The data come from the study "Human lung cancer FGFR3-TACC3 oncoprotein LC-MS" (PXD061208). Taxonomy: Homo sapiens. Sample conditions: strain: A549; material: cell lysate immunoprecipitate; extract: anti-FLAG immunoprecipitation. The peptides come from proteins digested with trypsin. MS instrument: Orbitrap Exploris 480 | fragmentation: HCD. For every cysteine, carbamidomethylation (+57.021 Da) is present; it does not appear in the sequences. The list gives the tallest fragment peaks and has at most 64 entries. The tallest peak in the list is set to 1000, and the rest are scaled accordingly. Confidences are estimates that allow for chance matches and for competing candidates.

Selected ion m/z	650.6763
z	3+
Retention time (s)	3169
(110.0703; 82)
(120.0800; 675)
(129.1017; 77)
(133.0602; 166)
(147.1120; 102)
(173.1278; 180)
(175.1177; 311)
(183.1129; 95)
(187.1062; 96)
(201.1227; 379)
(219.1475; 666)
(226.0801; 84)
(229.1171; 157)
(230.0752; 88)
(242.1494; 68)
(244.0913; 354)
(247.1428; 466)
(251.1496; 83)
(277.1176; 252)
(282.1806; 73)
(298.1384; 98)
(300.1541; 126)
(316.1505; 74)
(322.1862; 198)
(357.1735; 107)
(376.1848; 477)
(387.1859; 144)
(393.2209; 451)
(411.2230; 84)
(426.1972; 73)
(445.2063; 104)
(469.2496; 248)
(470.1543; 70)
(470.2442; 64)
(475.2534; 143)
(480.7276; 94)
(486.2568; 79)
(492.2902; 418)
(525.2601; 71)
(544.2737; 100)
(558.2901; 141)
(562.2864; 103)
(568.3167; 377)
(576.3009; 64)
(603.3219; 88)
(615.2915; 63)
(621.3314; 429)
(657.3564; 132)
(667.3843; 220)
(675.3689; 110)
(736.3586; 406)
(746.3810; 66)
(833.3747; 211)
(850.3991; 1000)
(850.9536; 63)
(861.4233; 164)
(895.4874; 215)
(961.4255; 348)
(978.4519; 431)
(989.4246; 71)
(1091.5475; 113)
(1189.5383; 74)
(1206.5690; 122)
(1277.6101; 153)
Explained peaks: y1 175.1177 | y5 469.2496 | y6 568.3167 | y7 667.3843 | y9 895.4874 | b2 244.0913 | b3 357.1735 | b2-H2O 226.0801 | b4-H2O 426.1972 | b5-H2O 525.2601
Proposed peptide: DQLSVLENGVDIVVGT[Dehydrated]PGR
Confidence in the match: less likely, 35%